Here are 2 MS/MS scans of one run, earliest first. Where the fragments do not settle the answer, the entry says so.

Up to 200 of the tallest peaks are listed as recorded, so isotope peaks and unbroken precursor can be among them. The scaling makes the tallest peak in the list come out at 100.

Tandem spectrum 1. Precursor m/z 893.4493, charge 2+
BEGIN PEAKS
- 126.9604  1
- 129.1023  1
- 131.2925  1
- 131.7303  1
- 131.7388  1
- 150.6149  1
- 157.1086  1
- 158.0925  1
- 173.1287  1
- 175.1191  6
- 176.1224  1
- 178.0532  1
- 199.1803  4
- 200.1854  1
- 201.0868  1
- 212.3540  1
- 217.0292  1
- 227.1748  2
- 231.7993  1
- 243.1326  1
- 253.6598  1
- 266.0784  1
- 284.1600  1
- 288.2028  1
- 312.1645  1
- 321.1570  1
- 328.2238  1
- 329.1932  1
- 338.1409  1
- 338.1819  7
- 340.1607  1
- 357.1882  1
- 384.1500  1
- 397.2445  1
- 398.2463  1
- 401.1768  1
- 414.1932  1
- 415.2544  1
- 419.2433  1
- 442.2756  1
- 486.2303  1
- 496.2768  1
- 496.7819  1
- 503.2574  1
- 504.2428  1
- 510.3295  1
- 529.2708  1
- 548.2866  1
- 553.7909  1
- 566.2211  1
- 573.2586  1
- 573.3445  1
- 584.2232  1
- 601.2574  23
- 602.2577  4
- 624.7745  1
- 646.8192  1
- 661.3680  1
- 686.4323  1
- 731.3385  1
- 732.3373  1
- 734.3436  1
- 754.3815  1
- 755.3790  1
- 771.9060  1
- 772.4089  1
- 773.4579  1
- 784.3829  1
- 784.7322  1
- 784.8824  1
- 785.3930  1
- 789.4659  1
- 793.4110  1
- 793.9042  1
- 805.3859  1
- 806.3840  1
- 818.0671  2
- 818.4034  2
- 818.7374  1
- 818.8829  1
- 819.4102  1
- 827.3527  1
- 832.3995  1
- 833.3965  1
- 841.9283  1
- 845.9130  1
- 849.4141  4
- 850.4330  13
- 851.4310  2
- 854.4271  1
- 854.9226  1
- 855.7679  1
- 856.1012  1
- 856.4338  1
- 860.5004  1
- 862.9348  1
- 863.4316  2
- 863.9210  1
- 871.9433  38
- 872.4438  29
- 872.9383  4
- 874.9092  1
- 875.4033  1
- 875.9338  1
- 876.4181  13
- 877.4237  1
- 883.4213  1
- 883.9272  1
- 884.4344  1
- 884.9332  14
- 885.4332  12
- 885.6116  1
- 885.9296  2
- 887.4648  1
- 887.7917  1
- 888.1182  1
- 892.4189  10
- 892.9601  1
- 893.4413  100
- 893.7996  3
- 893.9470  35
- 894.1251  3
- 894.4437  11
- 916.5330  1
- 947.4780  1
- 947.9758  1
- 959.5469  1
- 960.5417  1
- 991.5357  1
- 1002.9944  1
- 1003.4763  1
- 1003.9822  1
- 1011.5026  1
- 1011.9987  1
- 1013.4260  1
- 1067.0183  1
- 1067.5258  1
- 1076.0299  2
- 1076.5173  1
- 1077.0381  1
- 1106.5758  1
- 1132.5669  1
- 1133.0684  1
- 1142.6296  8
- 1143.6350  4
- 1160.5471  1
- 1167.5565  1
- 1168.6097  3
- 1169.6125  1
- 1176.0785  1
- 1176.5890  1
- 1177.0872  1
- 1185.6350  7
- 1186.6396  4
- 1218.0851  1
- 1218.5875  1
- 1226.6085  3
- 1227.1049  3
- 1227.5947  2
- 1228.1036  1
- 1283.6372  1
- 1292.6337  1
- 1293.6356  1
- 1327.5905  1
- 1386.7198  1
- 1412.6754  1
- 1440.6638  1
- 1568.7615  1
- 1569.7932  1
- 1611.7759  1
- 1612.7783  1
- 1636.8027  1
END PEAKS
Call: AEREDPEWSLNIK[Carbamyl]R 40%
Measured neutral mass: 1784.884 Da
Ions assigned: 157.1086 -> y1-H2O; 158.0925 -> y1-NH3; 175.1191 -> y1; 176.1224 -> y1 iso1; 201.0868 -> b2; 329.1932 -> a3; 340.1607 -> b3-NH3; 357.1882 -> b3; 401.1768 -> internal-RED; 442.2756 -> y3-NH3; 486.2303 -> b4; 573.2586 -> a5; 573.3445 -> y4; 601.2574 -> b5; 602.2577 -> b5 iso1; 686.4323 -> y5; 773.4579 -> y6; 793.4110 -> y12^2; 806.3840 -> b13^2; 827.3527 -> b7; 849.4141 -> y13-NH3^2; 884.4344 -> precursor-H2O^2; 884.9332 -> precursor-NH3^2; 885.4332 -> precursor-NH3^2 iso1; 885.9296 -> precursor-NH3^2 iso2; 893.4413 -> precursor^2; 893.9470 -> precursor^2 iso1; 894.4437 -> precursor^2 iso2; 959.5469 -> y7; 960.5417 -> y7 iso1; 1013.4260 -> b8; 1168.6097 -> y9-NH3; 1169.6125 -> y9-NH3 iso1; 1185.6350 -> y9; 1186.6396 -> y9 iso1; 1283.6372 -> y10-NH3; 1327.5905 -> b11; 1412.6754 -> y11-NH3; 1440.6638 -> b12; 1611.7759 -> b13; 1612.7783 -> b13 iso1

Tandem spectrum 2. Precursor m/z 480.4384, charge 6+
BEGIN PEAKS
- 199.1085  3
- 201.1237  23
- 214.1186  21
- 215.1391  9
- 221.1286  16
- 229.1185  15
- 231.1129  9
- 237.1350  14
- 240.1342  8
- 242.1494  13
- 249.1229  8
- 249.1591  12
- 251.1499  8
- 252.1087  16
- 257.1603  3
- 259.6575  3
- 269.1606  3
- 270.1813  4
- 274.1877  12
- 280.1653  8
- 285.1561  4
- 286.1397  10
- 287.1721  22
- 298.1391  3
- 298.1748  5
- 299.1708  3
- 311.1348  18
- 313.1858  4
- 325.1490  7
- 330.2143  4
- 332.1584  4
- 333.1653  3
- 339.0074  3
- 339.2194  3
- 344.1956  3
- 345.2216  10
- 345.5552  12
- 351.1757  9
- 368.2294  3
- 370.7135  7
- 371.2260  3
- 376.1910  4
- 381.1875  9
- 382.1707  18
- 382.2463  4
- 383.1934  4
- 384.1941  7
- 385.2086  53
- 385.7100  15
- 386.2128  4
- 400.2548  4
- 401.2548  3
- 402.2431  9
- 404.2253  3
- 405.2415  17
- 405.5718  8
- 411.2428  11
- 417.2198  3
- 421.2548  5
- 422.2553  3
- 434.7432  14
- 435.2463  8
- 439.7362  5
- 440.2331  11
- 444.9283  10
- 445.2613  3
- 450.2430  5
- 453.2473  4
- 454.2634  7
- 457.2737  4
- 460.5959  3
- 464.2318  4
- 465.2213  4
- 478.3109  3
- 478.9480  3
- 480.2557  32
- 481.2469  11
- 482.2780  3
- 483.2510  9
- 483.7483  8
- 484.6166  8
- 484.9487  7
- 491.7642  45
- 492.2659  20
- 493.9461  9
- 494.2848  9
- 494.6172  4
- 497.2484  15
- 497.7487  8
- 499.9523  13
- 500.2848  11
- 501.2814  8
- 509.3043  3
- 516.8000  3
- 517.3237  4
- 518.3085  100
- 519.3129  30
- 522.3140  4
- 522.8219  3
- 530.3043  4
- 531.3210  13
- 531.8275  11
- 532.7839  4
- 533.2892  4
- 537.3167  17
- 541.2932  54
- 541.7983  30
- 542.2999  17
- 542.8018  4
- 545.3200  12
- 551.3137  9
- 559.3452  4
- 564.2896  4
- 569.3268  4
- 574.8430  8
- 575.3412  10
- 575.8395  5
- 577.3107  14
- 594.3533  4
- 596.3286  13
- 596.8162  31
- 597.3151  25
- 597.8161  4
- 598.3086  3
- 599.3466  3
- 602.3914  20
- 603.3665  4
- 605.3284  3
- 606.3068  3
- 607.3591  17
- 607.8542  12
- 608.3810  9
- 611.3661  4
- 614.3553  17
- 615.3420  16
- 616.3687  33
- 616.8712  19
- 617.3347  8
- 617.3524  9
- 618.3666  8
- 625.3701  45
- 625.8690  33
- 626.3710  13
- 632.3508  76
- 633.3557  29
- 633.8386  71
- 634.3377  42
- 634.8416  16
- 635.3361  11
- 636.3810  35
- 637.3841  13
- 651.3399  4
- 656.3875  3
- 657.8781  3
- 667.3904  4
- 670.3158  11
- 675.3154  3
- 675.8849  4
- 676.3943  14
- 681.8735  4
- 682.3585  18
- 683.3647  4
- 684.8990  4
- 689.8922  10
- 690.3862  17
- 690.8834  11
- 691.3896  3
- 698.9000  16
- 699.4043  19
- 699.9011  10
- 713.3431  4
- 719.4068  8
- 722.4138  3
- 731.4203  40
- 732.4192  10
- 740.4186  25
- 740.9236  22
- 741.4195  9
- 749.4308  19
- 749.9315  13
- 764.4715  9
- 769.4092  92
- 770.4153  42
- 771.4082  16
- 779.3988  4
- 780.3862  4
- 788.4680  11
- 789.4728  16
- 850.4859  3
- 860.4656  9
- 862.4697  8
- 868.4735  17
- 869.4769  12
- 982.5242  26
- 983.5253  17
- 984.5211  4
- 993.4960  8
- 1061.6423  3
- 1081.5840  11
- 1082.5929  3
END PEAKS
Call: TKLHVK[Carboxymethyl]PSISTFTLGQVNVHNPFVR 20%; else TK[Carboxymethyl]LHVKPSISTFTLGQVNVHNPFVR 20%
Measured neutral mass: 2876.587 Da
Ions assigned, taking the likeliest candidate: 201.1237 -> internal-SI; 214.1186 -> internal-VN; 215.1391 -> internal-TL; 221.1286 -> internal-TF-CO; 231.1129 -> internal-TF-H2O; 237.1350 -> internal-HV; 249.1229 -> internal-TF; 251.1499 -> internal-LH; 252.1087 -> internal-HN; 257.1603 -> y2-NH3; 259.6575 -> y4^2; 274.1877 -> y2; 280.1653 -> internal-PSI-H2O; 285.1561 -> internal-GQV; 298.1748 -> internal-PSI; 299.1708 -> internal-LGQ; 313.1858 -> internal-VNV; 344.1956 -> internal-PFV; 351.1757 -> internal-NVH; 385.2086 -> y6^2; 385.7100 -> y6^2 iso1; 386.2128 -> y6^2 iso2; 404.2253 -> y3-NH3; 421.2548 -> y3; 434.7432 -> y7^2; 435.2463 -> y7^2 iso1; 450.2430 -> internal-VNVH; 465.2213 -> internal-NVHN; 478.3109 -> internal-KLHV; 483.2510 -> y8-NH3^2; 483.7483 -> y8-NH3^2 iso1; 491.7642 -> y8^2; 492.2659 -> y8^2 iso1; 501.2814 -> y4-NH3; 518.3085 -> y4; 519.3129 -> y4 iso1; 532.7839 -> y9-NH3^2; 533.2892 -> y9-NH3^2 iso1; 541.2932 -> y9^2; 541.7983 -> y9^2 iso1; 542.2999 -> y9^2 iso2; 542.8018 -> y9^2 iso3; 575.3412 -> b10^2; 575.8395 -> b10^2 iso1; 596.8162 -> y10-NH3^2; 597.3151 -> y10-NH3^2 iso1; 597.8161 -> y10-NH3^2 iso2; 605.3284 -> y10^2; 617.3524 -> b11-NH3^2; 632.3508 -> y5; 633.3557 -> y5 iso1; 633.8386 -> y11^2; 634.3377 -> y11^2 iso1; 634.8416 -> y11^2 iso2; 681.8735 -> y12-NH3^2; 690.3862 -> y12^2; 690.8834 -> y12^2 iso1; 691.3896 -> y12^2 iso2; 769.4092 -> y6; 770.4153 -> y6 iso1; 868.4735 -> y7; 869.4769 -> y7 iso1; 982.5242 -> y8; 983.5253 -> y8 iso1; 984.5211 -> y8 iso2; 1081.5840 -> y9; 1082.5929 -> y9 iso1

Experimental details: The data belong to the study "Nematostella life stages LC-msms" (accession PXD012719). Species: Nematostella vectensis. Protein cleavage by trypsin. The fragmentation method was HCD, and the measurements were made on Q Exactive.